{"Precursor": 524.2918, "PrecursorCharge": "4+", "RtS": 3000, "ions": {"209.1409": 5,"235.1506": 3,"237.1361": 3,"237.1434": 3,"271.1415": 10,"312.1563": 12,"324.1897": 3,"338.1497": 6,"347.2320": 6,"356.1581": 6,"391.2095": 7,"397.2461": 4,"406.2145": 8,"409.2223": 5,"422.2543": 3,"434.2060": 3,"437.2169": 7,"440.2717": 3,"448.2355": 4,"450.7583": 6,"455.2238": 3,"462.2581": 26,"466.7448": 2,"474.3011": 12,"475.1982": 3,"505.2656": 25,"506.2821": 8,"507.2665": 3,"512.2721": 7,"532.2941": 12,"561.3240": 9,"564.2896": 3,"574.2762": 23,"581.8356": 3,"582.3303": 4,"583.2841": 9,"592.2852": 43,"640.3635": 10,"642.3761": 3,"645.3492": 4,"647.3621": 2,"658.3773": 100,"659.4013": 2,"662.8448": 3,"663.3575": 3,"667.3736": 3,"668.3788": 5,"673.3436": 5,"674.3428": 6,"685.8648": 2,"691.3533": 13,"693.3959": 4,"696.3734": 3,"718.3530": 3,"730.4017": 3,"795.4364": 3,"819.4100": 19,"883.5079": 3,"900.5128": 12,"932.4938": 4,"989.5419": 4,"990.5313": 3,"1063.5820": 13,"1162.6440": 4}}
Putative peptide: HVPGGGSVQIVYK(gg)PVDLSK - 90%
Formula: C94H152N26O28 | Calculated mass: 2093.1269 Da | Matched intensity: 69% | Cleavages seen: 14 of 18 | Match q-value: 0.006 | Observed mass: 2093.138 Da | Stretches of unproven order: H1-V2, P3-G4, L17-K19
Fragment ions: 347.2320: y(3); 462.2581: y(4); 561.3240: y(5); 658.3773: y(6); 900.5128: y(7); 450.7583: y(7)++; 1063.5820: y(8); 532.2941: y(8)++; 1162.6440: y(9); 581.8356: y(9)++; 795.4364: y(13)++; 237.1361: b(2); 391.2095: b(4); 448.2355: b(5); 592.2852: b(7); 691.3533: b(8); 819.4100: b(9); 932.4938: b(10); 466.7448: b(10)++; 640.3635: y(6)-H2O; 693.3959: y(11)-H2O++; 574.2762: b(7)-H2O; 673.3436: b(8)-H2O; 209.1409: a(2); 564.2896: a(7); 663.3575: a(8); 312.1563: int(PVD); 356.1581: int(PGGGS); 455.2238: int(PGGGSV); 512.2721: int(PVDLS)

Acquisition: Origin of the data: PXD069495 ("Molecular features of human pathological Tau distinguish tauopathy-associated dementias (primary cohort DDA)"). Sample: Homo sapiens. Sample conditions: material: cerebral cortex; clinical group: Alzheimer disease; extract: sarkosyl-insoluble fraction. Enzyme: trypsin. Instrument = timsTOF Pro.